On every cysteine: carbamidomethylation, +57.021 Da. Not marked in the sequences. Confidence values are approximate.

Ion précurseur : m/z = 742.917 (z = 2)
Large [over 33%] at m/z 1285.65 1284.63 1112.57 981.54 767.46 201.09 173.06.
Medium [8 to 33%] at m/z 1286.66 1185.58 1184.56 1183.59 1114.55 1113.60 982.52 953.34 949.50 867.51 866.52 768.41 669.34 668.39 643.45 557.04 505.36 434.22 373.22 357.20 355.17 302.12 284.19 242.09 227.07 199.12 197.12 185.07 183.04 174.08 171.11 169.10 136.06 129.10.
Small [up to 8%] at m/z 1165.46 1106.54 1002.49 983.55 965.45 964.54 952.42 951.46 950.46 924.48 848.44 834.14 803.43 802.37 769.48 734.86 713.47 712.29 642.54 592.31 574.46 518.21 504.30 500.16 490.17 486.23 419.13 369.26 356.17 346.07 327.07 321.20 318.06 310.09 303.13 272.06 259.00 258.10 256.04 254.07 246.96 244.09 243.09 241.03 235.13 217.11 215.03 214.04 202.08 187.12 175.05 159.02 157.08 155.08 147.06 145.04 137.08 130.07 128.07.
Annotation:
mz,ion
136.06,Imm-Y
173.06,a2
183.04,b2-H2O
185.07,y1
201.09,b2
284.19,b3-H2O
302.12,b3
321.20,y2
355.17,b4-H2O
373.22,b4
434.22,y3
486.23,b5-H2O
504.30,b5
505.36,y4
557.04,y9(2+)
592.31,y10(2+)
668.39,y5
669.34,y5+i
767.46,y6
768.41,y6+i
866.52,y7
867.51,y7+i
964.54,y8-NH3
981.54,y8
982.52,y8+i
1112.57,y9
1113.60,y9+i
1183.59,y10
1184.56,y10+i
1284.63,y11
1285.65,y11+i
Suggested sequence: TVTAMDVVYALK[+8.0142]R[+10.0083]
Est. probability: 99%
Other candidates: none
Monoisotopic mass: 1483.8188 Da
Explained intensity: 61%
Bond coverage: 11 of 12
Species: Homo sapiens
Observed mass: 1483.819 Da
Residues whose order the peaks leave open: T1-V2

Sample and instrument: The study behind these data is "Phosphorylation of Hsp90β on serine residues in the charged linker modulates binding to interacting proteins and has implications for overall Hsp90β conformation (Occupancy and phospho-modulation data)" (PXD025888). This one is from Homo sapiens. Note that the instrument was Orbitrap Fusion. Fragments were measured at unit resolution, so match them within 0.5 m/z.